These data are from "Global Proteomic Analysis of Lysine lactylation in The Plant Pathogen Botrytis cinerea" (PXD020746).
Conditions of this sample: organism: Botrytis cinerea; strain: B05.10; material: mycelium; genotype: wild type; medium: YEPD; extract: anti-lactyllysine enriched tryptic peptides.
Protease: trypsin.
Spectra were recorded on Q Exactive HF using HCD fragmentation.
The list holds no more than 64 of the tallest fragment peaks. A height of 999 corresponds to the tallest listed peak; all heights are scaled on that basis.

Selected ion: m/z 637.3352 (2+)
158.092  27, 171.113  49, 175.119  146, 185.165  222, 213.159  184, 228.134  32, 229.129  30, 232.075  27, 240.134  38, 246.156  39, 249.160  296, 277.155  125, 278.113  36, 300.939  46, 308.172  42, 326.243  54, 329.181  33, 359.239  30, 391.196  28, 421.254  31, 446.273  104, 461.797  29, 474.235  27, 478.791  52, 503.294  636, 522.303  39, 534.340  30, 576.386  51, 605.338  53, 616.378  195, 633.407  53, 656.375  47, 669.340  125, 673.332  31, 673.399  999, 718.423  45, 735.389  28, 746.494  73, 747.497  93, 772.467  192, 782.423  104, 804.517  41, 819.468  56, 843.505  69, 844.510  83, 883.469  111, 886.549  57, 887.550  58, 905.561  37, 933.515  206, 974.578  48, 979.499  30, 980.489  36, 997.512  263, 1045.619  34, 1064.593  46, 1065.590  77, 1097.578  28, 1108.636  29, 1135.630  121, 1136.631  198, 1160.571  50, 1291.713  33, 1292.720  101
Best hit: IYNTIM(ox)SFLR - 99%
Formula: C58H92N14O16S
Theoretical neutral mass: 1272.6536 Da
Error: +1.7 ppm
Matched intensity: 28%
Labelled peaks:
m/z 158.09: y1-17
m/z 175.12: y1
m/z 249.16: a2
m/z 277.16: b2
m/z 329.18: NTI internal
m/z 391.20: b3
m/z 474.24: b4-18
m/z 522.30: y4
m/z 605.34: y5-64
m/z 669.34: y5
m/z 718.42: y6-64
m/z 782.42: y6
m/z 819.47: y7-64
m/z 883.47: y7
m/z 933.52: y8-64
m/z 979.50: y8-18
m/z 980.49: y8-17
m/z 997.51: y8
m/z 1160.57: y9
Apparently also in the isolation window: VLIIHGIGTC(cam)AVGIGSLAR, 3+, precursor 636.37. Ions: b2 213.16, y2 246.16, b3 326.24, y3 359.24, y4 446.27, y5 503.29, b5 576.39, y6 616.38, b6 633.41, y7 673.40, b7 746.49, y8 772.47, y9 843.51, b10 1064.59, b11 1135.63, b13 1291.71